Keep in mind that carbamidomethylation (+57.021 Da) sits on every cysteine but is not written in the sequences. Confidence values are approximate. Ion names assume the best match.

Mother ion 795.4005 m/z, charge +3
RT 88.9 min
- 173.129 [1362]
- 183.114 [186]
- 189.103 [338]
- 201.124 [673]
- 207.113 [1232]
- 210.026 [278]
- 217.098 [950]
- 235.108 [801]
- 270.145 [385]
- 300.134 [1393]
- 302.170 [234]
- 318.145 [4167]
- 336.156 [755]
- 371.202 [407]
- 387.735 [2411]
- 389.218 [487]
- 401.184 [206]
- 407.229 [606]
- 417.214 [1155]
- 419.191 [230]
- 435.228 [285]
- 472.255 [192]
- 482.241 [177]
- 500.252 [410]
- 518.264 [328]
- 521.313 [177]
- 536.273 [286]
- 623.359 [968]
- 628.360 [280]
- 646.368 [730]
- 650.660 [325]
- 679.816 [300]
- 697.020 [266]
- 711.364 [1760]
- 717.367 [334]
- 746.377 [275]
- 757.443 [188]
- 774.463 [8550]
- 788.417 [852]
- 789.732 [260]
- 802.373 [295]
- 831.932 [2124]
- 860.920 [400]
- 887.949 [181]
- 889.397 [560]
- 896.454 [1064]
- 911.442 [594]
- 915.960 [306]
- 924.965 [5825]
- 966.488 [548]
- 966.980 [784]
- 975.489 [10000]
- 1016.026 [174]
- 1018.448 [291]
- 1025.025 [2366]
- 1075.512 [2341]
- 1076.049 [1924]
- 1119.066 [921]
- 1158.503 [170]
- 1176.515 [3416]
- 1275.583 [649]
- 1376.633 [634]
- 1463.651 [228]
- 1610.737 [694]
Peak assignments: y5+ at 521.313, y7+ at 774.463, y7++ at 387.735, y11++ at 623.359, y15++ at 788.417, y16++ at 831.932, y17++ at 896.454, y18++ at 924.965, y19++ at 975.489, y20++ at 1025.025, y21+++ at 717.367, y22++ at 1119.066, y22+++ at 746.377, b2+ at 235.108, b3+ at 336.156, b4+ at 435.228, b5+ at 536.273, b16+ at 1610.737, y7-NH3+ at 757.443, y17-NH3++ at 887.949, y18-H2O++ at 915.960, y19-H2O++ at 966.488, y19-NH3++ at 966.980, y20-H2O++ at 1016.026, b2-H2O+ at 217.098, b3-H2O+ at 318.145, b4-H2O+ at 417.214, b5-H2O+ at 518.264, a2+ at 207.113, a4+ at 407.229, precursor-NH3+++ at 789.732, int. TV-CO at 173.129, int. TV-H2O at 183.114, int. TV at 201.124, int. TVT at 302.170, int. VRD at 371.202, int. DTVR at 472.255, int. PRGFAV at 628.360
Rank 1: FSTVTGESGSADTVRDPRGFAVK
P(correct): 0.99
Chemical formula: C102H162N30O36
Calculated monoisotopic mass: 2383.1768 Da
Matched intensity: 74%
Species: Mus musculus
Order taken from the database: G9-D12, T13-D16, P17-R18, G19-K23

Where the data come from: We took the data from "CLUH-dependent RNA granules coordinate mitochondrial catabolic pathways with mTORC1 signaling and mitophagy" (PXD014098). The sample analysed here came from Mus musculus. Sample conditions: material: primary hepatocytes; genotype: liver-specific Cluh knockout. The protease here was trypsin. For these measurements the instrument was Q Exactive and fragmentation was done by HCD.